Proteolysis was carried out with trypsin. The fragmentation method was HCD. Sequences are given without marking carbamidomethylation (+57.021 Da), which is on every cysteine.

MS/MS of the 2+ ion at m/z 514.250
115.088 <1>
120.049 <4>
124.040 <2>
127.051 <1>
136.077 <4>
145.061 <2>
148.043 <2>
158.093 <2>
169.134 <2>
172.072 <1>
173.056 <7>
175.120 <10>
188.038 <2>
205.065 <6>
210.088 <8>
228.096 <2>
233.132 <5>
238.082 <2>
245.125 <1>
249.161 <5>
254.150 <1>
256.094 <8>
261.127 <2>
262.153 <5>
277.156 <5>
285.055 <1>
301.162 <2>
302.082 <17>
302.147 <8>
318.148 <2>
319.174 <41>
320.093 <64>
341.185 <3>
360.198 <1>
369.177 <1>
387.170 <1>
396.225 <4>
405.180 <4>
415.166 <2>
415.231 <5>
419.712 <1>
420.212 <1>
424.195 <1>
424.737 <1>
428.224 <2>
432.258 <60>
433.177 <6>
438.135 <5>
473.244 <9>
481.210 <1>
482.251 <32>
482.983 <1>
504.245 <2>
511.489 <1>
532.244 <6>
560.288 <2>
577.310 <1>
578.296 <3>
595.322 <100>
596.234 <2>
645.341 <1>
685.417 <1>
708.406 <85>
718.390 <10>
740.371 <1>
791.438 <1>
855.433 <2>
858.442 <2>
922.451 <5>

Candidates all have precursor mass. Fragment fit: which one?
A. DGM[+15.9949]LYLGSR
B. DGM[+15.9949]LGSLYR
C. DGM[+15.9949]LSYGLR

A, DGM[+15.9949]LYLGSR.

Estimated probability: 99%
Peak labels: immonium Y 136.077 | a2 145.061 | y1-NH3 158.093 | b2 173.056 | y1 175.120 | internal GM[+15.9949] 205.065 | internal M[+15.9949]L-CO 233.132 | y2-NH3 245.125 | internal LY-CO 249.161 | b3-CH4SO 256.094 | internal M[+15.9949]L 261.127 | y2 262.153 | internal LY 277.156 | y3-H2O 301.162 | b3-H2O 302.082 | y3-NH3 302.147 | internal GM[+15.9949]L 318.148 | y3 319.174 | b3 320.093 | b4-CH4SO 369.177 | y7-CH4SO^2 396.225 | a4 405.180 | b4-H2O 415.166 | y4-NH3 415.231 | y7-NH3^2 419.712 | y7^2 428.224 | y4 432.258 | b4 433.177 | internal GM[+15.9949]LY 481.210 | p-CH4SO^2 482.251 | b5-CH4SO 532.244 | y5-H2O 577.310 | y5-NH3 578.296 | y5 595.322 | y6 708.406 | y7-CH4SO 791.438